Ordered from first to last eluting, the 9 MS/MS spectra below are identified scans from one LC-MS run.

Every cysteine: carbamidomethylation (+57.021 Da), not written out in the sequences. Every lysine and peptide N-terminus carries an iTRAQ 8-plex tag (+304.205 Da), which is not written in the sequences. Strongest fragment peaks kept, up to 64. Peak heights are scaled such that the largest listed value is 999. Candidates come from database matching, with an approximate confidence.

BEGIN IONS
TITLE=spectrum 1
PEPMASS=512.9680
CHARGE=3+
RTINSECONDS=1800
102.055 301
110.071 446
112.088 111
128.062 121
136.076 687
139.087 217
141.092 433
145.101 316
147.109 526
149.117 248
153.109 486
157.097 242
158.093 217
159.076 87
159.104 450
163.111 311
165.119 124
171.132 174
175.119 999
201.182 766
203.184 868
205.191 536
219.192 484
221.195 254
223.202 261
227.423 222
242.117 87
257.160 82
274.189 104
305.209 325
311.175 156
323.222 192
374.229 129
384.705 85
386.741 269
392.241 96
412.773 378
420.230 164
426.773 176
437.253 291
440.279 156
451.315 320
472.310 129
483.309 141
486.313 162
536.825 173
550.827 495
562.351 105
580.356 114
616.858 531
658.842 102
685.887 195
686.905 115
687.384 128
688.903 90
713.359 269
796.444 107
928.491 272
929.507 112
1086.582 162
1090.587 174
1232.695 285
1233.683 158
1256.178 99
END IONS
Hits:
#1 SKFEYVR [99%]
Ion assignments: 102.055 is immonium E; 112.088 is immonium R-NH3; 136.076 is immonium Y; 158.093 is y1-NH3; 175.119 is y1; 257.160 is y2-NH3; 274.189 is y2; 392.241 is b1; 412.773 is b2++; 420.230 is y3-NH3; 437.253 is y3; 486.313 is b3++; 550.827 is b4++; 713.359 is y5

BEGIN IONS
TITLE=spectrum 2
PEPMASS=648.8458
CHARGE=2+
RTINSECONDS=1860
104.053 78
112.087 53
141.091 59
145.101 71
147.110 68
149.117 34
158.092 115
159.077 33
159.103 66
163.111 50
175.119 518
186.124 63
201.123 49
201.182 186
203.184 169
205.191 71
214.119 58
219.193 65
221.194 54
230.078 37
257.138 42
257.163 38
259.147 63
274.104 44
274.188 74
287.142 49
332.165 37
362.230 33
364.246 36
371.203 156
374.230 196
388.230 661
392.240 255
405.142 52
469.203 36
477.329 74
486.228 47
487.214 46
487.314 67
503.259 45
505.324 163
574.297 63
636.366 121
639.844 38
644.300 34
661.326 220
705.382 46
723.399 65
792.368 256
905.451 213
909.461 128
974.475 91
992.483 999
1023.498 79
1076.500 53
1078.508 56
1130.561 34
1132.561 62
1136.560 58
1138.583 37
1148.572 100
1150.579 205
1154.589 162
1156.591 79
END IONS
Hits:
#1 SLMSADNVR [99%]
Ion assignments: 104.053 is immonium M; 112.087 is immonium R-NH3; 158.092 is y1-NH3; 159.077 is int SA; 175.119 is y1; 186.124 is int NV-CO; 214.119 is int NV; 230.078 is int DN; 257.163 is y2-NH3; 274.104 is int SAD; 274.188 is y2; 332.165 is int LMS; 364.246 is a1; 371.203 is y3-NH3; 388.230 is y3; 392.240 is b1; 405.142 is int MSAD; 477.329 is a2; 486.228 is y4-NH3; 487.314 is b2-H2O; 503.259 is y4; 505.324 is b2; 574.297 is y5; 636.366 is b3; 639.844 is p-H2O++; 644.300 is y6-NH3; 661.326 is y6; 705.382 is b4-H2O; 723.399 is b4; 792.368 is y7; 905.451 is y8; 909.461 is b6; 1023.498 is b7

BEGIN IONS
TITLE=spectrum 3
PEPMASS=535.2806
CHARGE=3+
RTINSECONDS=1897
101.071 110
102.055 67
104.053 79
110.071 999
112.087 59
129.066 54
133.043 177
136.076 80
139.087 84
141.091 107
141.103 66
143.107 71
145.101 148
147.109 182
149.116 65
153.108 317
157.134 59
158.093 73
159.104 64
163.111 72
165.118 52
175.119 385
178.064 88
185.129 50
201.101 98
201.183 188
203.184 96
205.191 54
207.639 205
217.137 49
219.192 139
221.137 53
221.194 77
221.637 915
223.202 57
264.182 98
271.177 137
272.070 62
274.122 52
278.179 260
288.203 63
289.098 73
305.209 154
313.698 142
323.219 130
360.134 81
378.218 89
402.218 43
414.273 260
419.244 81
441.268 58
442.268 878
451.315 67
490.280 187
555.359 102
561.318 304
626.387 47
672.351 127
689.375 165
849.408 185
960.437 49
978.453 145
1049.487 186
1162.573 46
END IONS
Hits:
#1 HLAECQAAMLR [99%]
Ion assignments: 101.071 is immonium Q; 102.055 is immonium E; 104.053 is immonium M; 110.071 is immonium H; 112.087 is immonium R-NH3; 133.043 is immonium C(cam); 157.134 is int LA-CO; 158.093 is y1-NH3; 175.119 is y1; 185.129 is int LA; 221.637 is b1++; 271.177 is y2-NH3; 274.122 is int AAM; 278.179 is b2++; 288.203 is y2; 289.098 is int CQ; 313.698 is b3++; 360.134 is int CQA; 378.218 is b4++; 402.218 is y3-NH3; 414.273 is a1; 419.244 is y3; 442.268 is b1; 490.280 is y4; 555.359 is b2; 561.318 is y5; 626.387 is b3; 672.351 is y6-NH3; 689.375 is y6; 849.408 is y7; 960.437 is y8-H2O; 978.453 is y8; 1049.487 is y9; 1162.573 is y10

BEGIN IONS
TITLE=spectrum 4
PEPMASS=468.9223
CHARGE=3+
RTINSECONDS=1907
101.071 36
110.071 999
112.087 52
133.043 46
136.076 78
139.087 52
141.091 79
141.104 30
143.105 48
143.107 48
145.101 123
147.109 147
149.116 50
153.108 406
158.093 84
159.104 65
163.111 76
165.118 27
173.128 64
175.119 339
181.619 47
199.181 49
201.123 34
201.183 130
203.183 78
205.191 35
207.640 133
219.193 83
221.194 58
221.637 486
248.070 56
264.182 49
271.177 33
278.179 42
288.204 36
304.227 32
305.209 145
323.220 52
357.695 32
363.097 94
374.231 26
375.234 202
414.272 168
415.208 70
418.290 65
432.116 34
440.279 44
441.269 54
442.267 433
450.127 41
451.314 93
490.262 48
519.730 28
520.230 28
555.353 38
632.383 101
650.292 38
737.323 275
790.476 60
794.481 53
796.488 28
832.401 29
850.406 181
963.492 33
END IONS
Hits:
#1 HLLSCDSLR [99%]
Ion assignments: 110.071 is immonium H; 112.087 is immonium R-NH3; 133.043 is immonium C(cam); 158.093 is y1-NH3; 173.128 is int LS-CO; 175.119 is y1; 201.123 is int LS; 221.637 is b1++; 248.070 is int SC; 271.177 is y2-NH3; 278.179 is b2++; 288.204 is y2; 363.097 is int SCD; 375.234 is y3; 414.272 is a1; 442.267 is b1; 450.127 is int SCDS; 490.262 is y4; 555.353 is b2; 650.292 is y5; 737.323 is y6; 832.401 is y7-H2O; 850.406 is y7; 963.492 is y8

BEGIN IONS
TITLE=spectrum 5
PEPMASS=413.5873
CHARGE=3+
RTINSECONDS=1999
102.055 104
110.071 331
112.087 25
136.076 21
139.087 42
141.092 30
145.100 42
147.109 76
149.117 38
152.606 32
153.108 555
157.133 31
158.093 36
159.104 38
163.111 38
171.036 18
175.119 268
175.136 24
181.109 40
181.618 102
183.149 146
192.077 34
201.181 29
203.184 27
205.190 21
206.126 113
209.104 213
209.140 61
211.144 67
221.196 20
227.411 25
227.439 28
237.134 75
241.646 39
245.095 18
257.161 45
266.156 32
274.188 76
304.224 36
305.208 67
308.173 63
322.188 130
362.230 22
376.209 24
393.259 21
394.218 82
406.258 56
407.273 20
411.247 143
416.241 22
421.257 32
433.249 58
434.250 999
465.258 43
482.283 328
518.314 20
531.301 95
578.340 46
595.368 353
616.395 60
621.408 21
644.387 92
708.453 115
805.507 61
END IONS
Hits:
#1 EPLLAHVR [99%]
Ion assignments: 102.055 is immonium E; 110.071 is immonium H; 112.087 is immonium R-NH3; 158.093 is y1-NH3; 175.119 is y1; 181.109 is int AH-CO; 183.149 is int PL-CO; 206.126 is y3++; 209.104 is int AH; 209.140 is int HV-CO; 211.144 is int PL; 237.134 is int HV; 241.646 is y4++; 257.161 is y2-NH3; 274.188 is y2; 308.173 is int AHV; 322.188 is int LAH; 394.218 is y3-NH3; 406.258 is a1; 411.247 is y3; 421.257 is int LAHV; 434.250 is b1; 465.258 is y4-NH3; 482.283 is y4; 531.301 is b2; 578.340 is y5-NH3; 595.368 is y5; 616.395 is a3; 644.387 is b3; 708.453 is y6; 805.507 is y7

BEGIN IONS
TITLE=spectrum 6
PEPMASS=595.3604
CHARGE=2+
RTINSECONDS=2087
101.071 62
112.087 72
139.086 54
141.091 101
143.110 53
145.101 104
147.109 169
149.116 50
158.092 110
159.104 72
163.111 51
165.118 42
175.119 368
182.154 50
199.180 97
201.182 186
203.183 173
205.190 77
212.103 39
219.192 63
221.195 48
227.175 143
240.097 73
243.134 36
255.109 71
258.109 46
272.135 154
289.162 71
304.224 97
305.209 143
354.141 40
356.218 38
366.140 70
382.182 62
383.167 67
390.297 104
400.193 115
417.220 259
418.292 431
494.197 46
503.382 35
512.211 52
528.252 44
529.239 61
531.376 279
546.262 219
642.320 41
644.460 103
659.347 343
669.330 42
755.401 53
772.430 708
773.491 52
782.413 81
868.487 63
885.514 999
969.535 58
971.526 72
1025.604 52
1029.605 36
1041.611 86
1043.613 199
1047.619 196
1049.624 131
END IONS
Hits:
#1 ILIEQNR [99%]
Ion assignments: 101.071 is immonium Q; 112.087 is immonium R-NH3; 158.092 is y1-NH3; 175.119 is y1; 199.180 is int LI-CO; 227.175 is int LI; 240.097 is int EQ-H2O; 243.134 is int IE; 258.109 is int EQ; 272.135 is y2-NH3; 289.162 is y2; 356.218 is int LIE; 390.297 is a1; 400.193 is y3-NH3; 417.220 is y3; 418.292 is b1; 503.382 is a2; 528.252 is y4-H2O; 529.239 is y4-NH3; 531.376 is b2; 546.262 is y4; 642.320 is y5-NH3; 644.460 is b3; 659.347 is y5; 755.401 is y6-NH3; 772.430 is y6

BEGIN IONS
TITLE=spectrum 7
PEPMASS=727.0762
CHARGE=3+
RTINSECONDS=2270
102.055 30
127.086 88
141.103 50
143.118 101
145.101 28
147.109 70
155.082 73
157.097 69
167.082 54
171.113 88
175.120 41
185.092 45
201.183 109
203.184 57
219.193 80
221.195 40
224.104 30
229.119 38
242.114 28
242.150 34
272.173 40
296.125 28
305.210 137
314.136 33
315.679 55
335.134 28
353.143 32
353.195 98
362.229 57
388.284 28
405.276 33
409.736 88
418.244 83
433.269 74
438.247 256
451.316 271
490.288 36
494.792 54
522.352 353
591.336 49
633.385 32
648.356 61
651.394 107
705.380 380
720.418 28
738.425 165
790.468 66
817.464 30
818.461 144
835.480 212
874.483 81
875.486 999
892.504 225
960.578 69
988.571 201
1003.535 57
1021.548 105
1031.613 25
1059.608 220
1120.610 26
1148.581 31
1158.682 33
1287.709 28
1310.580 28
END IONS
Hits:
#1 GAGTGGLGLAVEGPSEAK [99%]
Ion assignments: 102.055 is immonium E; 127.086 is int GP-CO; 143.118 is int GL-CO; 155.082 is int GP; 157.097 is int PS-CO; 167.082 is int PS-H2O; 171.113 is int GL; 185.092 is int PS; 224.104 is int GPS-H2O; 229.119 is int VE; 242.114 is int GPS; 242.150 is int GLA; 305.210 is intact tag; 362.229 is b1; 405.276 is a2; 409.736 is y5-NH3++; 418.244 is y5++; 433.269 is b2; 438.247 is y6-NH3++; 451.316 is y1; 490.288 is b3; 522.352 is y2; 591.336 is b4; 633.385 is y3-H2O; 648.356 is b5; 651.394 is y3; 705.380 is b6; 720.418 is y4-H2O; 738.425 is y4; 790.468 is a7; 817.464 is y5-H2O; 818.461 is b7; 835.480 is y5; 874.483 is y6-H2O; 875.486 is b8; 892.504 is y6; 960.578 is a9; 988.571 is b9; 1003.535 is y7-H2O; 1021.548 is y7; 1031.613 is a10; 1059.608 is b10; 1120.610 is y8; 1158.682 is b11; 1287.709 is b12

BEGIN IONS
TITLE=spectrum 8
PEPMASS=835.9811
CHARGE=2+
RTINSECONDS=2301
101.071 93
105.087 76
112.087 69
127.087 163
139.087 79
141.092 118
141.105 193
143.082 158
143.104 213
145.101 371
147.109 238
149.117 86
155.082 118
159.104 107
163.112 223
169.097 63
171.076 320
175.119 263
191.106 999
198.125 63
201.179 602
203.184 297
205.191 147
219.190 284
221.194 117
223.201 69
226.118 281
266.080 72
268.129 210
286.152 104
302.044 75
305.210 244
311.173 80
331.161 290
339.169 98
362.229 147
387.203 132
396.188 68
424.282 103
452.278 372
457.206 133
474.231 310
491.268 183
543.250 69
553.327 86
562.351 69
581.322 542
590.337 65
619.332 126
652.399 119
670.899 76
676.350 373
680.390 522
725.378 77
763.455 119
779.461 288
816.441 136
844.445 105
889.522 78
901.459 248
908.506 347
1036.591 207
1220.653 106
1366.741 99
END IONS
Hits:
#1 FEVVEKPQS [98%]
Ion assignments: 101.071 is immonium Q; 305.210 is intact tag; 331.161 is y3; 424.282 is a1; 452.278 is b1; 553.327 is a2; 581.322 is b2; 652.399 is a3; 670.899 is b6++; 680.390 is b3; 763.455 is y4; 779.461 is b4; 908.506 is b5

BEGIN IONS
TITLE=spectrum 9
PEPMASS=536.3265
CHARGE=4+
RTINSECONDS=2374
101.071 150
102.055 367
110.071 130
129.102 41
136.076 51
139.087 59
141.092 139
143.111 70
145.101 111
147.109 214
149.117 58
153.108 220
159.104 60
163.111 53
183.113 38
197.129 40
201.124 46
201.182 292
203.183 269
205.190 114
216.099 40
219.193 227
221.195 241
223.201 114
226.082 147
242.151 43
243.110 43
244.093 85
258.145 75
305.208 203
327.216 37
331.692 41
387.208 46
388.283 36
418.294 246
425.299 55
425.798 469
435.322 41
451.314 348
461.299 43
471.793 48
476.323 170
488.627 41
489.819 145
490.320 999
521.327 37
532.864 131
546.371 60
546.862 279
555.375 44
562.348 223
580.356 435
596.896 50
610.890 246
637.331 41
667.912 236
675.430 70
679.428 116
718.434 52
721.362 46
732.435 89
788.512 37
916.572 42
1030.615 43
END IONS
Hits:
#1 LKELQNEVEK [99%]
Ion assignments: 101.071 is immonium Q; 102.055 is immonium E; 226.082 is int NE-H2O; 244.093 is int NE; 305.208 is intact tag; 418.294 is b1; 425.798 is b2++; 451.314 is y1; 490.320 is b3++; 546.862 is b4++; 562.348 is y2-H2O; 580.356 is y2; 610.890 is b5++; 667.912 is b6++; 675.430 is int KEL; 679.428 is y3; 732.435 is b7++

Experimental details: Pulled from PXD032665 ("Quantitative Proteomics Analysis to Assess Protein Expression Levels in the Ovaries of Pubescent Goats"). Species of origin: Capra hircus. Conditions of this sample: strain: Anhui white goat; material: ovary; itraq mix: prepubertal and pubertal ovaries. The protease used was trypsin. Mass spectrometer: Q Exactive HF.